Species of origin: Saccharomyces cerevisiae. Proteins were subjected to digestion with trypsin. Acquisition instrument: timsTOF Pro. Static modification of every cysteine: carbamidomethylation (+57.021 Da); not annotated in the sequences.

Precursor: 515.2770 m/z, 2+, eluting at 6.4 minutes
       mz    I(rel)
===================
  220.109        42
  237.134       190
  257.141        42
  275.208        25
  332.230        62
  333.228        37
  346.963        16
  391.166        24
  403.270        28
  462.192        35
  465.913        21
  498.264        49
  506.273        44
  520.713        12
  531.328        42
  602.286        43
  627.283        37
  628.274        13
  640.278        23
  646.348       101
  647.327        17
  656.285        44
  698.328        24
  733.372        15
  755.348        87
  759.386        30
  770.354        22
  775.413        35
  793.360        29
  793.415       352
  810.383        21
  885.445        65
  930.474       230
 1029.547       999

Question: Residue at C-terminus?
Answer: K, that is, lysine.

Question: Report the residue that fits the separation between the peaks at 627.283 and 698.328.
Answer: Peak-to-peak difference 71.045; matches alanine (A), residue mass 71.037.

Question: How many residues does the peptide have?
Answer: It has 9 residues.

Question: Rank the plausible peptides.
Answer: VHFDQAGKK
Reliability: 99%

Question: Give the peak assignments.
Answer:
1029.547 parent+
793.415 y7+
930.474 y8+
237.134 b2+
646.348 y6+
755.348 b7+
332.230 y3+
506.273 parent-H2O++
531.328 y5+
627.283 b5+
775.413 y7-H2O+
403.270 y4+
275.208 y2+
698.328 b6+

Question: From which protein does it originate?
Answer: Large ribosomal subunit protein eL13A (RPL13A, Q12690), residues 24 to 32 (not unique: other genes encoding it, 1).

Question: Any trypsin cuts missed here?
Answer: The count is 1, after K8.

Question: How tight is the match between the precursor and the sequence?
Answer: By calculation the m/z is 515.2774, which means an error of -0.9 ppm.